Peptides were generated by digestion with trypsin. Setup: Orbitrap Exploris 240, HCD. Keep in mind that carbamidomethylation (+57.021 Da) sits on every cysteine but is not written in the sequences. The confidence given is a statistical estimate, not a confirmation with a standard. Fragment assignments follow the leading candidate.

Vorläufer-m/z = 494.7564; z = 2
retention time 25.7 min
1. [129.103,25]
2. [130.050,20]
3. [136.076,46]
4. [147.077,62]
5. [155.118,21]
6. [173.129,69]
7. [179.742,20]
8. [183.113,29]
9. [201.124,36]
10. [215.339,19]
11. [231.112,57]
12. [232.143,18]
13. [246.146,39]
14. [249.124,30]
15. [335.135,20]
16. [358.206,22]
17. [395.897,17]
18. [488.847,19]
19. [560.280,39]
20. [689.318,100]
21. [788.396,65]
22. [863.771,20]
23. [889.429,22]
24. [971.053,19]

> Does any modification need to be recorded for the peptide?
No, nothing to report.

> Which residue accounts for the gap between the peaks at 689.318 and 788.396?
Taking the difference yields 99.078, in agreement with valine (V), residue mass 99.068.

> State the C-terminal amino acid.
Arginine, i.e. R.

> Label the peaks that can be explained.
y6 689.318
a2 173.129
y7 788.396
y5 560.280
b2 201.124
b2-H2O 183.113
y8 889.429
y2 232.143

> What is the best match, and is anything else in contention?
VTVEEQAGR (prob. 99%)

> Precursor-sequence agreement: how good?
From the calculated m/z, 494.7565, an error of -0.3 ppm follows.

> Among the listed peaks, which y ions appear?
y2, y5, y6, y7 and y8.